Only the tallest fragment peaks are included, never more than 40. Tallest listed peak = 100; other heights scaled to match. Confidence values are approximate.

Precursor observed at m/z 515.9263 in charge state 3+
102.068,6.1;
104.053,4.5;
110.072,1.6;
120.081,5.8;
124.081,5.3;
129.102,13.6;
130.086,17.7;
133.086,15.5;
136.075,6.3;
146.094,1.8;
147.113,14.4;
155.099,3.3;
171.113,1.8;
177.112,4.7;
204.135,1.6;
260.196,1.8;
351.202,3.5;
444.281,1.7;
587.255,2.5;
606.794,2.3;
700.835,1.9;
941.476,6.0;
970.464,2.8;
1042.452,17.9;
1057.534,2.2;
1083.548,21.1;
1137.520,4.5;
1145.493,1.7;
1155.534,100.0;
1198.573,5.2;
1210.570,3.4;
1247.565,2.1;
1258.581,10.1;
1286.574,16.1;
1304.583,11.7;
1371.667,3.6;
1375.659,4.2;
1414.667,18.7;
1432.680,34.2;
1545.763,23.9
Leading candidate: IGYLLGLNSADMLK, carrying a calcium ion in place of two protons (+37.947 Da) at an undetermined site
Certainty: about even
Ion assignments:
104.05,imm(M)
129.10,y_1-H2O
130.09,y_1-NH3
136.08,imm(Y)
147.11,y_1
171.11,b_2
260.20,y_2
1137.52,b_11-H2O
1155.53,b_11
1258.58,a_12
1286.57,b_12
1375.66,y_12
1414.67,y_13-H2O
1432.68,y_13
1545.76,parent

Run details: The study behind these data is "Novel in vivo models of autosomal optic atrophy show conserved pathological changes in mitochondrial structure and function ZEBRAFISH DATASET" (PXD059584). The sample analysed here came from Danio rerio. Conditions of this sample: material: larval heads. enzyme=trypsin. Instrument used: Q Exactive. Where isotope peaks gave a fragment's charge, it was converted to its singly charged m/z.